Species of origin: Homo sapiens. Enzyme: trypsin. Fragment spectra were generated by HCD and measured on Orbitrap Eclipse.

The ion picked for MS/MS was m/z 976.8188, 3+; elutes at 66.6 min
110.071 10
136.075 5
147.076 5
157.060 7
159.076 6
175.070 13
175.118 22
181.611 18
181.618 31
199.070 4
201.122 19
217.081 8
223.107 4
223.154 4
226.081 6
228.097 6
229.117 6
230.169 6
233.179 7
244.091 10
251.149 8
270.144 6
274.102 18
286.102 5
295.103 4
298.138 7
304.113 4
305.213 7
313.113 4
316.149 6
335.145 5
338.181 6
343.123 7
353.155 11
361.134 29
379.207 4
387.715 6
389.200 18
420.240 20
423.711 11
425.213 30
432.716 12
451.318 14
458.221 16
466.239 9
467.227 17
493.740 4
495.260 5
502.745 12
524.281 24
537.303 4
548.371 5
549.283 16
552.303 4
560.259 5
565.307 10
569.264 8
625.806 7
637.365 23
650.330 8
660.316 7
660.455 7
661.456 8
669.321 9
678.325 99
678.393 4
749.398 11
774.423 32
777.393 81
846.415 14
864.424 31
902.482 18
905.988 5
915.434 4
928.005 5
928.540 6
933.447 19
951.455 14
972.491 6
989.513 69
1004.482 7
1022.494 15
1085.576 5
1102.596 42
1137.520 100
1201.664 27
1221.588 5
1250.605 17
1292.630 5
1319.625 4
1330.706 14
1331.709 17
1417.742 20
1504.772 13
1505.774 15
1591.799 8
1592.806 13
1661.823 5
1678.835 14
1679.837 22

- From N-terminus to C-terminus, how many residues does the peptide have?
  The peptide has 24 residues.

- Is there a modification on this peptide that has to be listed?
  Yes. Modification(s): a TMTpro tag on the N-terminus.

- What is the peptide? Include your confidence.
  [+304.2071]-DEEVSSADISSSSEVISQHLVSYR - 99%

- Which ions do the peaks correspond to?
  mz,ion
110.07,H immonium
136.08,Y immonium
147.08,internal SS-CO
157.06,internal SS-H2O
159.08,internal SA
175.07,internal SS
175.12,y1
199.07,internal SE-H2O
201.12,internal IS
217.08,internal SE
223.15,internal HL-CO
229.12,internal EV
251.15,internal HL
274.10,internal SAD
286.10,internal SSE-H2O
298.14,internal EVS-H2O
304.11,internal SSE
305.21,intact tag
316.15,internal EVS
335.15,internal SQH-H2O
338.18,y2
353.16,internal SQH
361.13,internal SSAD
379.21,internal QHL
387.72,y6++
420.24,b1
425.21,y3
466.24,internal ISQH
495.26,y8++
524.28,y4
549.28,b2
637.37,y5
650.33,a3
660.32,b3-H2O
678.33,b3
749.40,a4
774.42,y6
777.39,b4
846.42,b5-H2O
864.42,b5
902.48,y7
933.45,b6-H2O
951.46,b6
972.49,y8-NH3
989.51,y8
1004.48,b7-H2O
1022.49,b7
1085.58,y9-NH3
1102.60,y9
1137.52,b8
1201.66,y10
1250.61,b9
1319.63,b10-H2O
1330.71,y11
1331.71,y11 iso1
1417.74,y12
1504.77,y13
1505.77,y13 iso1
1591.80,y14
1592.81,y14 iso1
1678.84,y15
1679.84,y15 iso1